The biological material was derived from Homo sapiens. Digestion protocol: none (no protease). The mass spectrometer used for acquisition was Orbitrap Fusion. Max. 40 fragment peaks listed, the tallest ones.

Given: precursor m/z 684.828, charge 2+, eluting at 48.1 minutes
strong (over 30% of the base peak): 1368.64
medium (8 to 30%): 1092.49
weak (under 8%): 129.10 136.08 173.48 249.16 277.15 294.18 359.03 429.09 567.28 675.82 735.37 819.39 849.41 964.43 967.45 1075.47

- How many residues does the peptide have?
  Length: 12 residues.

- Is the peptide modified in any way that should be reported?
  No, nothing to report.

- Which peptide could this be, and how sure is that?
  YLQDNPASGEKF [99%]

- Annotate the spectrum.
  136.08: immonium Y
249.16: a2
277.15: b2
294.18: y2
567.28: y5
675.82: parent-H2O++
735.37: y7
849.41: y8
964.43: y9
1075.47: b10
1092.49: y10
1368.64: parent

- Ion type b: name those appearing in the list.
  b2 and b10.

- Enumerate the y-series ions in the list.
  y2, y5, y7, y8, y9 and y10.

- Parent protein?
  Lanosterol 14-alpha demethylase (CYP51A1, Q16850), residues 432 to 443.

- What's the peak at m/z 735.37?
  The identity of the m/z 735.37 peak is y7: the last 7 residues (PASGEKF), charge 1+.